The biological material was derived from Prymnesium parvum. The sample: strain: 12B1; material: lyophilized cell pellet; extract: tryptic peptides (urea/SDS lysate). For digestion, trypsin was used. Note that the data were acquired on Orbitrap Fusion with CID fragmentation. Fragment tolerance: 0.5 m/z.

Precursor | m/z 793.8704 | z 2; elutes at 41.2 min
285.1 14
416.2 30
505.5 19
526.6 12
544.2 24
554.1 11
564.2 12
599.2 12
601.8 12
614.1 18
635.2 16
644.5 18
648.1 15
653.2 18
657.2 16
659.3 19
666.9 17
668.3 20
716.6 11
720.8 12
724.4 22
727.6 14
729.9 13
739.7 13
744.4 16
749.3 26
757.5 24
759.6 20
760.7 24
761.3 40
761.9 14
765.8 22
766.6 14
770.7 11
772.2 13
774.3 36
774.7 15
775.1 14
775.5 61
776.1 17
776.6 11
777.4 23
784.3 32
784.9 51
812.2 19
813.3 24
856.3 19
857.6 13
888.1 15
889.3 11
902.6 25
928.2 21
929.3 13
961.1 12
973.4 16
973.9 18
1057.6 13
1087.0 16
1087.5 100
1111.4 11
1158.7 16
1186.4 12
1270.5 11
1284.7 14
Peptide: EAVEANAQDDGALQR - secure
Modifications: none
Molecular formula: C63H103N21O27
Calculated monoisotopic mass: 1585.7332 Da
Precursor error: -4.4 ppm
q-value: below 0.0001
Protein: NFACT RNA-binding domain-containing protein (AB1Y20_020055, A0AB34JU32)
Protein's organism: Prymnesium parvum
Precursor neutral mass: 1585.726 Da
Fragment annotation: y2-H2O at 285.1, y3 at 416.2, y5 or y10²⁺ at 544.2, b6 at 614.1, y12²⁺ at 644.5, a7 at 657.2, y6 at 659.3, b7-NH3 at 668.3, y7 at 774.3, p-H2O²⁺ at 784.9, b8 at 813.3, b9 at 928.2, b9 13C at 929.3, y9 at 973.4, y10 at 1087.5, y12-NH3 at 1270.5